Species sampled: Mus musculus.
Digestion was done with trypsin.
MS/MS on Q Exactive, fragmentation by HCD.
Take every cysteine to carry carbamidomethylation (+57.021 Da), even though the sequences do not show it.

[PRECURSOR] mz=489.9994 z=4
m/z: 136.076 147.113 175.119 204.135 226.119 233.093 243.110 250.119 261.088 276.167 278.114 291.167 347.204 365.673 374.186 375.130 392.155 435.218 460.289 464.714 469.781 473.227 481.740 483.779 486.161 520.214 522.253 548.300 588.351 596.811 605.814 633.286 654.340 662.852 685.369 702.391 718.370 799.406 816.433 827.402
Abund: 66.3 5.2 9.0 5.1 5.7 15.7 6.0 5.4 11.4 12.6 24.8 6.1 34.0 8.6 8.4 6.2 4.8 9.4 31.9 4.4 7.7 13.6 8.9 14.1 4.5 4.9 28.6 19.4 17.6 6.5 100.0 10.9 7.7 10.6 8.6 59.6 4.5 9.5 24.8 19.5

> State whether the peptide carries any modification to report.
No modification to report.

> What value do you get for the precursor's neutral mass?
1955.968 Da, the result of (m/z minus 1.00728) times 4.

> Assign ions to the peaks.
147.113 (y(1)) | 204.135 (y(2)) | 291.167 (y(3)) | 365.673 (y(8)-NH3^2) | 374.186 (y(8)^2) | 435.218 (y(5)) | 483.779 (b(9)^2) | 522.253 (y(6)) | 548.300 (b(10)^2) | 596.811 (b(11)-H2O^2) | 605.814 (b(11)^2) | 633.286 (y(7)-NH3) | 654.340 (b(12)^2) | 718.370 (b(13)^2)

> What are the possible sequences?
IRAGSREPVEDPQSGSSGK
Confidence: confident
Next best: n/a